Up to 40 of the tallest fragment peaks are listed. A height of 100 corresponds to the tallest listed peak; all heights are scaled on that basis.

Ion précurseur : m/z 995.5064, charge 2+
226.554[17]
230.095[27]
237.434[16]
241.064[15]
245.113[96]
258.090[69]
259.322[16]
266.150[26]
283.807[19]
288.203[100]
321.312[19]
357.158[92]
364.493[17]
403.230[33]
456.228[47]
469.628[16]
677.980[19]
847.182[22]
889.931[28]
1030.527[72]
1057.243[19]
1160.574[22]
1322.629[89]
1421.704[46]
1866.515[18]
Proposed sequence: VLPC[Carbamidomethyl]VVYEGSQGQAVDIR
Estimated probability: 90%
Modifications: carbamidomethylation on C4
Calculated monoisotopic mass: 1988.9990 Da
Mass error: -0.4 ppm
Matched intensity: 50%
Bonds covered: 5 of 17
From protein: Iron-sulfur cluster assembly factor IBA57 homolog, mitochondrial (CTHT_0070650, G0SHN3)
Residues: 324-341
Taxon: Chaetomium thermophilum
Measured neutral mass: 1988.998 Da
Stretches of unproven order: V1-V5, Y7-E8, G9-V15, I17-R18
Interpreted peaks: [(288.20, "y2"), (357.16, "internal PC[Carbamidomethyl]V"), (403.23, "y3"), (456.23, "internal PC[Carbamidomethyl]VV"), (1030.53, "y10"), (1322.63, "y12"), (1421.70, "y13")]

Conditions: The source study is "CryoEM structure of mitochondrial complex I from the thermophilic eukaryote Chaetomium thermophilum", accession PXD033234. The sample is from Thermochaetoides thermophila. Recorded for this sample: material: purified mitochondrial complex I. Proteins were subjected to digestion with trypsin. Fragmentation by HCD; spectra measured on Orbitrap Fusion Lumos.